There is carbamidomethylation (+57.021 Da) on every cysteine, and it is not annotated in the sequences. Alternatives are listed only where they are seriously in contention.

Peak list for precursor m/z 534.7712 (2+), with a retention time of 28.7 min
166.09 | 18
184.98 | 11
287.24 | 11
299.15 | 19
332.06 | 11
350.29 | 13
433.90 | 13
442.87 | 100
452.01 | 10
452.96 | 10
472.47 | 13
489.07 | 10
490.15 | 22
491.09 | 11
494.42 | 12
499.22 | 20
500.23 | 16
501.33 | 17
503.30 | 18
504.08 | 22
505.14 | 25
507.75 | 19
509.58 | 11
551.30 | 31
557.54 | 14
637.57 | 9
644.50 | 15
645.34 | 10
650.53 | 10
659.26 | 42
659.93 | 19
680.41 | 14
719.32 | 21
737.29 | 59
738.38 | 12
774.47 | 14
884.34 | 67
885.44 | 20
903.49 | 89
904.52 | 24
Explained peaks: 442.87 y8 2+; 903.49 b9; 884.34 y8; 737.29 y7; 551.30 y5; 904.52 b9 13C; 719.32 y7-H2O; 499.22 y9 2+; 166.09 y1; 680.41 y6; 774.47 b8; 738.38 y7 13C; 494.42 y4
Candidate: ALFGEGKAEF (99%)
Modifications: none; Formula: C50H73N11O15; Mass error: -0.9 ppm; Explained intensity: 53%; Cleavages seen: 8 of 9; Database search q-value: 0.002; Species: Homo sapiens; Neutral mass: 1067.528 Da; Cleavage: one end was not made by the enzyme; Order taken from the database: K7-A8

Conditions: The sample analysed here came from Homo sapiens. Sample details: material: plasma; extract: pull-down eluate, SDS-PAGE gel band, trypsin and chymotrypsin in-gel digest; fraction: gel spot 35. Digestion enzyme: chymotrypsin. Spectra were recorded on LTQ Orbitrap using CID fragmentation. Fragment masses are of low resolution, good to about 0.5 m/z.